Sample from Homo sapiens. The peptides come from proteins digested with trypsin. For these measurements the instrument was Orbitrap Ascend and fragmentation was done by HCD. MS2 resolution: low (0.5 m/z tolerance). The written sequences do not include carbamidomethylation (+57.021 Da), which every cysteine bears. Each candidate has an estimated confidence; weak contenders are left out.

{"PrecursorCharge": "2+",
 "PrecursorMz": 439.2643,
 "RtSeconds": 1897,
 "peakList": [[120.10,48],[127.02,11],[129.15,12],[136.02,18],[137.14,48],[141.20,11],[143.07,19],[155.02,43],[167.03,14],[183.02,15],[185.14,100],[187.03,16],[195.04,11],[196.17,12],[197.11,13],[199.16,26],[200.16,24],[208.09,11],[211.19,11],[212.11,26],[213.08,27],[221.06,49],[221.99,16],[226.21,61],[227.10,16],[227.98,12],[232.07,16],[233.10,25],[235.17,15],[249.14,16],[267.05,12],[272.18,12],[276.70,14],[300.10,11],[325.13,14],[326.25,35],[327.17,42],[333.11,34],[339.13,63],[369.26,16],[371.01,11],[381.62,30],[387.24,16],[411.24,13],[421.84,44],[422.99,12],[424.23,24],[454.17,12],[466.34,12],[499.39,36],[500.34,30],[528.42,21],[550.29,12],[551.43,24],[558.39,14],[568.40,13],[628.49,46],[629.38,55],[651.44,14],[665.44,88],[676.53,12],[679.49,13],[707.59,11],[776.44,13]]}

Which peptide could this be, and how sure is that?
* DPNIVIAK[+8.0142], probability 99%

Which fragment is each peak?
137.14: y(1)-H2O; 155.02: y(1); 185.14: a(2); 195.04: b(2)-H2O; 213.08: b(2); 226.21: y(2); 327.17: b(3); 333.11: y(6)++; 339.13: y(3); 551.43: y(5); 665.44: y(6)